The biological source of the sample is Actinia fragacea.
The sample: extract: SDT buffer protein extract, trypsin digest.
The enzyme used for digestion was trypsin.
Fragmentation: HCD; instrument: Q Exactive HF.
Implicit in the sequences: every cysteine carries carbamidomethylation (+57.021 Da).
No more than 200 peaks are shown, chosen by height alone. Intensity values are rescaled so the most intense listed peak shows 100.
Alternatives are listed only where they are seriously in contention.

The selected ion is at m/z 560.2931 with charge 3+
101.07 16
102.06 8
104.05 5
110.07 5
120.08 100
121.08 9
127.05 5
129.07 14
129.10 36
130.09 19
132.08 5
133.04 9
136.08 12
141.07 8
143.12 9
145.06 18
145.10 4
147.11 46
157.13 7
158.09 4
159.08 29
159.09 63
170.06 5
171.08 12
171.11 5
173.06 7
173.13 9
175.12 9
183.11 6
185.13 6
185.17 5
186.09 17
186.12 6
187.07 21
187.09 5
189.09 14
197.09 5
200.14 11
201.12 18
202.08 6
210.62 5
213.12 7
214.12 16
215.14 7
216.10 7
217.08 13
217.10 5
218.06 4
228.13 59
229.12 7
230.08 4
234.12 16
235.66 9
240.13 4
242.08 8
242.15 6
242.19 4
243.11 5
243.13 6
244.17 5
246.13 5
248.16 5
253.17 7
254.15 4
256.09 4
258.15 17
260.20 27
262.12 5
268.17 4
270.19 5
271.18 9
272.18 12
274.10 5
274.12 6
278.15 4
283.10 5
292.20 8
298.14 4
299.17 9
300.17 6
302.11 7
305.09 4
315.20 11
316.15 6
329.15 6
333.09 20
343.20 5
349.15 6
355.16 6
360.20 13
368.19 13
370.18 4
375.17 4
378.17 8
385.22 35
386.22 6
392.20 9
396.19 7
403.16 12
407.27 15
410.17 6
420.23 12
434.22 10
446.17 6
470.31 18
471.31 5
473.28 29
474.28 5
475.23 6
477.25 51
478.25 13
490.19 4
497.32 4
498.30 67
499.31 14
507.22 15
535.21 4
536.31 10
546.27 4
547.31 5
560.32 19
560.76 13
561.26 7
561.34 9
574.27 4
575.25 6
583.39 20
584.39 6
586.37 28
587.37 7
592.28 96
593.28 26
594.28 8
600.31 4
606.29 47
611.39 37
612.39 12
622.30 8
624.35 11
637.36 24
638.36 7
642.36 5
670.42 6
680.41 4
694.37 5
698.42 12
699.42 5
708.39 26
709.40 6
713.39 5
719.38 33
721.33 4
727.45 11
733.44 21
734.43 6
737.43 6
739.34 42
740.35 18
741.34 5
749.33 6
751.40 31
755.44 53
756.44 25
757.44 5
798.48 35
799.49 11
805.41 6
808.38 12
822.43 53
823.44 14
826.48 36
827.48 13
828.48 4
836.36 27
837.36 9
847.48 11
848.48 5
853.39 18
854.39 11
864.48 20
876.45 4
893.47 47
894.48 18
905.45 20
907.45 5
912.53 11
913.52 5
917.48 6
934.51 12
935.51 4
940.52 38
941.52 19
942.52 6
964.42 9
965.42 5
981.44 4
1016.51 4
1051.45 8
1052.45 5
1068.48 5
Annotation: 120.08 = immonium F; 592.28 = y5; 498.30 = b4; 755.44 = b7; 477.25 = y4; 147.11 = y1; 739.34 = y6; 940.52 = b9; 611.39 = b5; 129.10 = y1-H2O; 826.48 = b8; 798.48 = a8; 385.22 = b3; 260.20 = y2; 836.36 = y7-NH3; 593.28 = y5 13C; 756.44 = b7 13C; 333.09 = int(N[Deamidated]GC); 583.39 = a5; 941.52 = b9 13C; 130.09 = y1-NH3; 470.31 = a4; 740.35 = y6 13C; 853.39 = y7; 258.15 = int(ISG); 499.31 = b4 13C; 827.48 = b8 13C; 368.19 = b3-NH3; 478.25 = y4 13C; 420.23 = y3; 698.42 = b6; 612.39 = b5 13C; 727.45 = a7; 799.49 = a8 13C; 912.53 = a9; 854.39 = y7 13C; 964.42 = y9-NH3; 121.08 = immonium F 13C; 837.36 = y7-NH3 13C; 133.04 = immonium C(cam); 594.28 = y5 13C2; 1051.45 = y10-NH3; 253.17 = b2-NH3; 216.10 = int(SGA); 386.22 = b3 13C; 737.43 = b7-H2O; 670.42 = a6; 584.39 = a5 13C; 575.25 = y5-NH3; 446.17 = int(N[Deamidated]GCL); 942.52 = b9 13C2; 1052.45 = y10-NH3 13C; 757.44 = b7 13C2; 965.42 = y9-NH3 13C; 243.11 = int(GAN); 210.62 = y3++; 699.42 = b6 13C; 270.19 = b2; 913.52 = a9 13C; 741.34 = y6 13C2; 471.31 = a4 13C; 1068.48 = y10; 680.41 = b6-H2O; 370.18 = y6++; 242.19 = y2-H2O; 828.48 = b8 13C2; 981.44 = y9; 240.13 = int(ISG-H2O)
Leading candidate: LRDIISGANFN[Deamidated]GCLK
Chance of being right: 0.99
Other possibilities: none in contention
Formula: C72H119N21O23S | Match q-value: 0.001 | Protein match: EGF and laminin G domain-containing protein-like (LOC116295432, A0A6P8HRT5) | Measured neutral mass: 1677.857 Da